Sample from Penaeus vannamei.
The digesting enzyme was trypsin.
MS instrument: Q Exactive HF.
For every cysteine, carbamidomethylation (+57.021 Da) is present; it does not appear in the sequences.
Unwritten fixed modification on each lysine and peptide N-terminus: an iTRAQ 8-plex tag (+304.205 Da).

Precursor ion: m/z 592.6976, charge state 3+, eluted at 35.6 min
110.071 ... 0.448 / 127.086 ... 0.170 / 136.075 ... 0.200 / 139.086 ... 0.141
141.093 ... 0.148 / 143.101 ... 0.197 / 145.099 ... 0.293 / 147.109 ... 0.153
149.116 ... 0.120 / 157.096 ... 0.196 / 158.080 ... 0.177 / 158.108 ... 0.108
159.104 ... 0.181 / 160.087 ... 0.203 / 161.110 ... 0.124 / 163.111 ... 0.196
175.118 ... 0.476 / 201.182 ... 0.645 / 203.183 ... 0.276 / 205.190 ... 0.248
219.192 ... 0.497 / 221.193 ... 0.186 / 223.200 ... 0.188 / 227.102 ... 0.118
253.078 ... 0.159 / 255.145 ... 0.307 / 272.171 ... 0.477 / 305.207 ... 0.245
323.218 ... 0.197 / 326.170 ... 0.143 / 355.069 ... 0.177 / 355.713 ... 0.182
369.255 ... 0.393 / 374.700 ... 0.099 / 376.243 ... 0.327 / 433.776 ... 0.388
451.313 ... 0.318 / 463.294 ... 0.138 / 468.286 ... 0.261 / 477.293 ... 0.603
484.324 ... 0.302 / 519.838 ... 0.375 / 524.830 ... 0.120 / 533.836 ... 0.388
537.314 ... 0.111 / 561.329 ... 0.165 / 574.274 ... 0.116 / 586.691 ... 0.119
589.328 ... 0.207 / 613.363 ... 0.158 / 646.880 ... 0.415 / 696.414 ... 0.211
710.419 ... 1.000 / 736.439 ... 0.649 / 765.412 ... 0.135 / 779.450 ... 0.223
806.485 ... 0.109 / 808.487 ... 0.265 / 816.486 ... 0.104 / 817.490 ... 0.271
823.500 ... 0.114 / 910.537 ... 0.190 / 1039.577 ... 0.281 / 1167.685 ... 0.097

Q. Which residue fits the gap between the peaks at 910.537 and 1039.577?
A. The two peaks differ by 129.040; this matches glutamate (E), residue mass 129.043.

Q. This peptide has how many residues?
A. It contains 10 residues.

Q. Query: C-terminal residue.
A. Arginine [R].

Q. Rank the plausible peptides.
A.
  KESLPEVIPR - 99%

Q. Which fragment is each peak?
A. 175.118 is y1+ +R, 272.171 is y2+ +P, 484.324 is y4+ +VI, 613.363 is y5+ +E, 710.419 is y6+ +P, 355.713 is y6++, 823.500 is y7+ +L, 910.537 is y8+ +S, 1039.577 is y9+ +E, 369.255 is b1++ +K, 433.776 is b2++ +E, 477.293 is b3++ +S, 533.836 is b4++ +L, 646.880 is b6++ +PE, 696.414 is b7++ +V, 255.145 is y2-NH3+, 806.485 is y7-NH3+, 468.286 is b3-H2O++, 524.830 is b4-H2O++, 586.691 is parent-H2O+++, 227.102 is int. PE, 326.170 is int. PEV

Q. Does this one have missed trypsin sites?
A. Yes: after K1 (1 in all).